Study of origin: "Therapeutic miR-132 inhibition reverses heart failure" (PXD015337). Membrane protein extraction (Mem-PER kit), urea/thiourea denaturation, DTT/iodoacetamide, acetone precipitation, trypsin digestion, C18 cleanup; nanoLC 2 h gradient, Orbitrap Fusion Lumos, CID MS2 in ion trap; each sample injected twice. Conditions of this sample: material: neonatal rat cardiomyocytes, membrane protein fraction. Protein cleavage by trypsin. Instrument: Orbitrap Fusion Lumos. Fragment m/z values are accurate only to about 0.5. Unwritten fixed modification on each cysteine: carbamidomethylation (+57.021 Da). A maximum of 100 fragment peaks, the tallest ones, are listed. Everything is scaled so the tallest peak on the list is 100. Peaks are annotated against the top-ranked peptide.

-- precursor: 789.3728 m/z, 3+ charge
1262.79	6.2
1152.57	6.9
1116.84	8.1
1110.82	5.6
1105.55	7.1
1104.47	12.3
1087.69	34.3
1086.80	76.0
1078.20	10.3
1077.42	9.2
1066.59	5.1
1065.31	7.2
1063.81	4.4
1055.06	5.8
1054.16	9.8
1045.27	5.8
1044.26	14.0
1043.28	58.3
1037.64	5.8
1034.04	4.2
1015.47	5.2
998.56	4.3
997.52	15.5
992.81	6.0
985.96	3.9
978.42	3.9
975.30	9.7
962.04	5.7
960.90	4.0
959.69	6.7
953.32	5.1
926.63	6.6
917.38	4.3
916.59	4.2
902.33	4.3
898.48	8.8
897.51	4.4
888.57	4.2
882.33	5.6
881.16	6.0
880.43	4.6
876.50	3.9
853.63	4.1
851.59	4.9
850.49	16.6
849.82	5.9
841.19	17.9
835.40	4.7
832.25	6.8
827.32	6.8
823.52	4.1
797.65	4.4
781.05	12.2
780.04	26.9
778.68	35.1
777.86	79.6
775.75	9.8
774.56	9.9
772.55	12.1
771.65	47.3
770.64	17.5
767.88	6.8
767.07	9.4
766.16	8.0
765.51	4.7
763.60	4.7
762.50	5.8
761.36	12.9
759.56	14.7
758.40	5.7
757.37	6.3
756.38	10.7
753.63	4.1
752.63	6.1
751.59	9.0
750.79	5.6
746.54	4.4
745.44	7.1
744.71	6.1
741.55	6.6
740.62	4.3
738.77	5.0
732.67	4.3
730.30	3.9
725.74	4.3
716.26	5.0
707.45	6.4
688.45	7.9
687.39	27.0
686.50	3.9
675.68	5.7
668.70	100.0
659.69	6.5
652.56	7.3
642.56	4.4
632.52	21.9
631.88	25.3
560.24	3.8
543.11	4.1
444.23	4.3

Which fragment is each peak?
y4 444.23
y11 1262.79
y11^2+ 631.88
y15^2+ 841.19
y16^2+ 898.48
y19^2+ 1043.28
y20^2+ 1086.80
y21^3+ 770.64
b9 902.33
b11 1104.47
b15^2+ 759.56
b19^2+ 997.52
b20^2+ 1054.16
y14-H2O^2+ 774.56
b11 M+1 1105.55

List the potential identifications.
GHSTSTDDTSDPTSKEFEALIK (almost certain)

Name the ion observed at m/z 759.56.
At m/z 759.56 the ion is b15^2+, which denotes the first 15 residues (GHSTSTDDTSDPTSK), charge 2+.